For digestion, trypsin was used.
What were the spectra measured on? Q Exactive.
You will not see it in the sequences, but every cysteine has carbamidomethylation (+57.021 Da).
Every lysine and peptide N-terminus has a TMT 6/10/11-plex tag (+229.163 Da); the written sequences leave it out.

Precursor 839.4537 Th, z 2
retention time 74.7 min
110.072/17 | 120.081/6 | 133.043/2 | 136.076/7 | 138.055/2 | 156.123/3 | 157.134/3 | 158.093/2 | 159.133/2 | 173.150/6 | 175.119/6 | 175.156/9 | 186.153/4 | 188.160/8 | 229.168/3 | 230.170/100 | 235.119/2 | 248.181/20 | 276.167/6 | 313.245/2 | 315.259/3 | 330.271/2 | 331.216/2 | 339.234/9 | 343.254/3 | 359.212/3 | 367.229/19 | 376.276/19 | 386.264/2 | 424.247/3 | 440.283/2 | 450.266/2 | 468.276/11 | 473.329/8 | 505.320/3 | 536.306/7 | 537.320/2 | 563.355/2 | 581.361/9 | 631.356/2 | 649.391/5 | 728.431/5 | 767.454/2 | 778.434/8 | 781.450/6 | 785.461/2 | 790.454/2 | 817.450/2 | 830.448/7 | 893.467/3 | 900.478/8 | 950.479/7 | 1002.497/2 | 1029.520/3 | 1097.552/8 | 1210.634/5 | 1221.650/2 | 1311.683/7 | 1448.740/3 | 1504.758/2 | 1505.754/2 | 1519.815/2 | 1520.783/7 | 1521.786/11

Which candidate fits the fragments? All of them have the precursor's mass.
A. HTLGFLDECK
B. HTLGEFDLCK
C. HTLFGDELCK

Option: C; peptide: HTLFGDELCK.

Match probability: 99%
Labelled peaks:
y1	376.28
y2	536.31
y3	649.39
y4	778.43
y5	893.47
y6	950.48
y7	1097.55
y8	1210.63
y9	1311.68
b1	367.23
b2	468.28
b3	581.36
b4	728.43
b6	900.48
b7	1029.52
b2-H2O	450.27
b3-H2O	563.36
a1	339.23
a2	440.28
p-H2O^2	830.45
imm. H	110.07
imm. F	120.08
imm. C(cam)	133.04
intact tag	230.17